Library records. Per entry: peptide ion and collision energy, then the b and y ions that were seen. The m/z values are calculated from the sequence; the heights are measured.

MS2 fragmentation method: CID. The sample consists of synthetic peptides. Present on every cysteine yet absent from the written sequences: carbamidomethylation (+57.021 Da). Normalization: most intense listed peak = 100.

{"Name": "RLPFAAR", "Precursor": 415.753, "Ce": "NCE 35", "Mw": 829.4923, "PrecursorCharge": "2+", "mz": [175.119,246.156,270.192,281.161,293.179,317.193,328.698,337.703,367.245,464.262,514.314,561.314,585.351,656.388,674.398], "h": [55,5,18,16,2,7,4,6,81,6,20,100,54,90,63], "ann": ["y(1)","y(2)","b(2)","y(5)++","b(5)++","y(3)","b(6)++","y(6)++","b(3)","y(4)","b(4)","y(5)","b(5)","b(6)","y(6)"]}

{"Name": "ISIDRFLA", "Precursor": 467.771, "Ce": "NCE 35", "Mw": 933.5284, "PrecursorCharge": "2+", "mz": [201.123,203.139,293.171,314.207,350.207,366.706,367.713,411.229,423.248,429.234,506.309,585.336,621.336,732.404,734.420,821.452,845.488], "h": [29,8,1,1,2,14,26,4,50,5,8,7,42,48,100,39,9], "ann": ["b(2)","y(2)","b(5)++","b(3)","y(3)","b(6)++","y(6)++","y(7)++","b(7)++","b(4)","y(4)","b(5)","y(5)","b(6)","y(6)","y(7)","b(7)"]}

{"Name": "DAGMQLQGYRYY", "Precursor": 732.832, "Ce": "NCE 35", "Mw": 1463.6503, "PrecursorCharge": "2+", "mz": [244.093,345.145,375.133,425.198,501.246,503.192,545.769,560.764,611.290,616.276,639.800,642.296,664.309,675.319,721.330,744.334,801.356,849.389,962.473,964.419,1090.532,1120.520,1221.572,1278.594,1283.584], "h": [9,40,9,1,94,15,6,56,12,36,25,100,24,7,83,21,12,64,44,56,30,78,1,3,5], "ann": ["b(3)","y(2)","b(4)","y(6)++","y(3)","b(5)","y(8)++","b(10)++","y(9)++","b(6)","y(10)++","b(11)++","y(4)","y(11)++","y(5)","b(7)","b(8)","y(6)","y(7)","b(9)","y(8)","b(10)","y(9)","y(10)","b(11)"]}

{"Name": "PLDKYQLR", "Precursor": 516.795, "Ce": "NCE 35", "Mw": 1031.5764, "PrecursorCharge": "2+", "mz": [175.119,211.144,288.203,290.166,309.168,326.171,354.214,373.198,411.727,416.262,429.740,454.266,468.269,579.325,617.329,707.420,745.388,822.447,858.472,935.531], "h": [10,15,9,1,1,33,7,3,23,27,3,23,41,79,7,45,4,100,9,13], "ann": ["y(1)","b(2)","y(2)","y(4)++","b(5)++","b(3)","y(5)++","b(6)++","y(6)++","y(3)","b(7)++","b(4)","y(7)++","y(4)","b(5)","y(5)","b(6)","y(6)","b(7)","y(7)"]}

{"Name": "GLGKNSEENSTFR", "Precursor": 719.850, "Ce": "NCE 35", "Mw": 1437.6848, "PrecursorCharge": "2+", "mz": [228.134,279.156,322.187,356.229,377.180,408.198,423.235,441.701,465.220,470.272,485.217,510.267,542.239,557.304,559.260,606.286,624.310,634.797,686.347,691.339,753.353,815.389,882.395,929.432,969.427,1016.464,1083.470,1117.512,1211.565,1264.580,1268.587], "h": [1,1,5,5,1,1,6,1,1,12,1,12,1,4,1,18,24,80,9,7,31,7,22,3,65,2,100,2,2,4,5], "ann": ["b(3)","b(6)++","y(2)","b(4)","y(6)++","b(8)++","y(3)","y(7)++","b(9)++","b(5)","y(8)++","y(4)","y(9)++","b(6)","b(11)++","y(10)++","y(5)","y(11)++","b(7)","y(12)++","y(6)","b(8)","y(7)","b(9)","y(8)","b(10)","y(9)","b(11)","y(10)","b(12)","y(11)"]}

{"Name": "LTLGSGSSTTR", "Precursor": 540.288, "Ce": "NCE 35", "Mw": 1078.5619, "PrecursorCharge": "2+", "mz": [175.119,215.139,276.143,276.167,328.223,348.170,377.214,385.245,433.222,464.246,472.277,483.746,529.298,551.278,608.300,616.330,695.332,703.362,752.353,804.410,865.437,905.457,966.485], "h": [1,27,4,4,1,2,7,9,100,14,9,19,3,16,55,3,41,1,100,1,79,1,4], "ann": ["y(1)","b(2)","y(5)++","y(2)","b(3)","y(7)++","y(3)","b(4)","y(9)++","y(4)","b(5)","y(10)++","b(6)","y(5)","y(6)","b(7)","y(7)","b(8)","y(8)","b(9)","y(9)","b(10)","y(10)"]}